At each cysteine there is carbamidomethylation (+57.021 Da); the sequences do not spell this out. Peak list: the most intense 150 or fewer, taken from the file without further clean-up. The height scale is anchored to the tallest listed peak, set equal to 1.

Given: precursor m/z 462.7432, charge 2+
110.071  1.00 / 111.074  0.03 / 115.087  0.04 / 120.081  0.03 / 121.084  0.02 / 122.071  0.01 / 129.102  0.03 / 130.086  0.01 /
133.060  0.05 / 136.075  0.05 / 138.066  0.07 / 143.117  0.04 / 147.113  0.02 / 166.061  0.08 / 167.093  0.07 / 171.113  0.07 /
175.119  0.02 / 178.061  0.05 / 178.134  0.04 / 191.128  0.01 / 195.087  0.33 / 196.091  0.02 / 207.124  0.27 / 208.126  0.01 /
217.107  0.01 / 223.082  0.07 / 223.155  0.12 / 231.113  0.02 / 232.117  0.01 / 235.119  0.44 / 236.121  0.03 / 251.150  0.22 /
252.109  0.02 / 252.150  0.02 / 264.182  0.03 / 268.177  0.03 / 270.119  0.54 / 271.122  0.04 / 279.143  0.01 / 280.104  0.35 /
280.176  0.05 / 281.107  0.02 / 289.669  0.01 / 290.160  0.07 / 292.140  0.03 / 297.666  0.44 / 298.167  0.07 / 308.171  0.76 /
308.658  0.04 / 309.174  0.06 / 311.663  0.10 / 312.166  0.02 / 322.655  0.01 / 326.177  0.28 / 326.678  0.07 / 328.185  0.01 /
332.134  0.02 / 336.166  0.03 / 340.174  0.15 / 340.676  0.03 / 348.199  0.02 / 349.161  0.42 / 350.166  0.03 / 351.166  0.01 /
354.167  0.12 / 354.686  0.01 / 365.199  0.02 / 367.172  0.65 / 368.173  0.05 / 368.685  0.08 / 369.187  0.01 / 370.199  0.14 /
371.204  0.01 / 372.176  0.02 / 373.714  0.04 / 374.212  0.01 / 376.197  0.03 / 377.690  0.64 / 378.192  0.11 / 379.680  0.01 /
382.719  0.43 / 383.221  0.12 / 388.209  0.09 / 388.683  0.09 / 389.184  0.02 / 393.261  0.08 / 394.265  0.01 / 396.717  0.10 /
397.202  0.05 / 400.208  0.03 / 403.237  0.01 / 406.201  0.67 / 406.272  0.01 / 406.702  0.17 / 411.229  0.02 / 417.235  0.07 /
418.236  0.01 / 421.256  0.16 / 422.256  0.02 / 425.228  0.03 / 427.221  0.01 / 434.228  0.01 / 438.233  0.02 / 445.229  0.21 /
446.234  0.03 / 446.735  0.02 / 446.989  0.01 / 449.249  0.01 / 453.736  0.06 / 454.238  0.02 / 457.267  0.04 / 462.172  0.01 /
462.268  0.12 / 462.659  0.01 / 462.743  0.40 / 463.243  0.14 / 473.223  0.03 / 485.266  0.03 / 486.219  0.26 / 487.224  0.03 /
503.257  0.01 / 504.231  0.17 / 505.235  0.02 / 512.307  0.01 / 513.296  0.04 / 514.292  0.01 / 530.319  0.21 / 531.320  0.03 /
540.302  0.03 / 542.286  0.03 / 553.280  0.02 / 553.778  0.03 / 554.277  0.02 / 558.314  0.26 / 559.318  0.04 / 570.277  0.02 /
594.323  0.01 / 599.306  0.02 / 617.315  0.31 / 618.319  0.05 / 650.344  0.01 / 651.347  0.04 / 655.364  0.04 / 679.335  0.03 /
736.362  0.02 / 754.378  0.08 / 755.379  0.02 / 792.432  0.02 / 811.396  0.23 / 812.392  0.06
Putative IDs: {"IGHLHPHGG": "99%"}
Calculated mass: 923.4726 Da; Mass error: -0.8 ppm; Bonds covered: 8 of 8; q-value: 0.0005; Protein match: Isocitrate dehydrogenase [NAD] subunit, mitochondrial (Idh3b, Q91VA7); Cleavage: one end was not made by the enzyme
Matched peaks: H immonium at 110.071; H immonium M+1 at 111.074; y2 at 133.060; a2 at 143.117; internal-GH-CO at 167.093; b2 at 171.113; internal-GH at 195.087; internal-GH M+1 at 196.091; internal-HP-CO at 207.124; internal-HP-CO M+1 at 208.126; internal-HL-CO at 223.155; internal-HP at 235.119; internal-HP M+1 at 236.121; internal-HL at 251.150; y3-H2O at 252.109; y3 at 270.119; y3 M+1 at 271.122; a3 at 280.176; b3-H2O at 290.160; internal-PHG at 292.140; b3 at 308.171; b3 M+1 at 309.174; b6++ at 328.185; y4-H2O at 349.161; y4-H2O M+1 at 350.166; y4-H2O M+2 at 351.166; y4 at 367.172; y4 M+1 at 368.173; internal-HPH at 372.176; y7++ at 377.690; y7++ M+1 at 378.192; internal-HLH at 388.209; a4 at 393.261; a4 M+1 at 394.265; b7++ at 396.717; y8++ at 406.201; y8++ M+1 at 406.702; b4 at 421.256; b4 M+1 at 422.256; b8++ at 425.228; internal-GHLH at 445.229; internal-GHLH M+1 at 446.234; precursor-H2O++ at 453.736; precursor-H2O++ M+1 at 454.238; precursor++ at 462.743; precursor++ M+1 at 463.243; y5 at 504.231; y5 M+1 at 505.235; a5 at 530.319; a5 M+1 at 531.320; b5-H2O at 540.302; b5 at 558.314; b5 M+1 at 559.318; y6 at 617.315; y6 M+1 at 618.319; b6 at 655.364; y7 at 754.378; y7 M+1 at 755.379; b7 at 792.432; y8 at 811.396; y8 M+1 at 812.392

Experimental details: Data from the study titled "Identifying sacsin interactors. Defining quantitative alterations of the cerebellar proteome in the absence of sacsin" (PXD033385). Species listed for the study: Homo sapiens and Mus musculus. Sample conditions: strain: C57BL/6; material: cerebellum; genotype: wild type; extract: whole tissue lysate (8 M urea); method: Orbitrap Exploris 480. The protease used was trypsin. Spectra were acquired by HCD fragmentation.